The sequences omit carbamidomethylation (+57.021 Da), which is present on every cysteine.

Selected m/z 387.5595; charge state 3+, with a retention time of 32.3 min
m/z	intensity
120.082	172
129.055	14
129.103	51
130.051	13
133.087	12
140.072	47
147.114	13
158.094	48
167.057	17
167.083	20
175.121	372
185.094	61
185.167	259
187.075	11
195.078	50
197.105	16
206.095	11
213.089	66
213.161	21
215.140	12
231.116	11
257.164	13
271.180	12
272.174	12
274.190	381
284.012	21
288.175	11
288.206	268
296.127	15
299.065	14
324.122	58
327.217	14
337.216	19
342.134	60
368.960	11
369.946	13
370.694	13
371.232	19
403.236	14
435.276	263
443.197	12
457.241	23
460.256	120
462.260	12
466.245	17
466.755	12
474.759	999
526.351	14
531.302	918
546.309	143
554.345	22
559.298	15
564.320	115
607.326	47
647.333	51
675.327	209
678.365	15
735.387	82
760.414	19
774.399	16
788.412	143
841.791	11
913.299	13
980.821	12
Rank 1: VIGRGAFGEVR
Estimated probability: 99%
Elemental formula: C51H85N17O14 | Calculated monoisotopic mass: 1159.6462 Da | Mass error: +9.0 ppm | Cleavages seen: 9 of 10 | Measured neutral mass: 1159.657 Da
Peak assignments:
| m/z | ion |
|---|---|
| 120.082 | imm. F |
| 158.094 | y(1)-NH3 |
| 175.121 | y(1) |
| 185.167 | a(2) |
| 213.161 | b(2) |
| 257.164 | y(2)-NH3 |
| 274.190 | y(2) |
| 327.217 | int. IGR |
| 403.236 | y(3) |
| 460.256 | y(4) |
| 466.245 | y(9)-NH3++ |
| 474.759 | y(9)++ |
| 526.351 | a(6) |
| 531.302 | y(10)++ |
| 554.345 | b(6) |
| 607.326 | y(5) |
| 678.365 | y(6) |
| 735.387 | y(7) |

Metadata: This sample is of Homo sapiens origin. Digestion was done with trypsin. Which fragmentation method? HCD.